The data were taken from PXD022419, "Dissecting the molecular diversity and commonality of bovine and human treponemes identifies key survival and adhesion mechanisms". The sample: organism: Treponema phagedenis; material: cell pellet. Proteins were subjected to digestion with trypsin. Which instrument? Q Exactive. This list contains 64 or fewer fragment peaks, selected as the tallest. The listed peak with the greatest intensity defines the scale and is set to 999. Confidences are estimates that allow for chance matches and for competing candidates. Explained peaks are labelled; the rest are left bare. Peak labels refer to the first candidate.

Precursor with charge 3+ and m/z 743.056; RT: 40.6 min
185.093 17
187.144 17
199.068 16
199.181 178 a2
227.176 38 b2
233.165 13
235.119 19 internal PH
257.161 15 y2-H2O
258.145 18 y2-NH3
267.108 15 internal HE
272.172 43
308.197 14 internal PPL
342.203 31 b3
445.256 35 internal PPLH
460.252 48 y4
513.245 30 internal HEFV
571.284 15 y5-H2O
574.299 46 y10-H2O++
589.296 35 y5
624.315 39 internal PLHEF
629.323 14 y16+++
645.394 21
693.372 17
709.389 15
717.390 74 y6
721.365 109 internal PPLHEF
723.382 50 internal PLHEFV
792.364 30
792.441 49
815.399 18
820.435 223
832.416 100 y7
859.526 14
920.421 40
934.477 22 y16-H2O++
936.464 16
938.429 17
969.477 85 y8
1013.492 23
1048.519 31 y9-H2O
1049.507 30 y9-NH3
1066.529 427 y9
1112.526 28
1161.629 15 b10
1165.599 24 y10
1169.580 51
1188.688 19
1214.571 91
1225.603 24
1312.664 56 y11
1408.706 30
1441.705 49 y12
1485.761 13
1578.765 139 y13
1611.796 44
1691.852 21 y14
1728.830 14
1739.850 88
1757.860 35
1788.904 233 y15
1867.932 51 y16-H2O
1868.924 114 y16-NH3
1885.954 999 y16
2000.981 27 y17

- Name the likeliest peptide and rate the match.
  LIDPPLHEFVPHDKEGQQK (confident)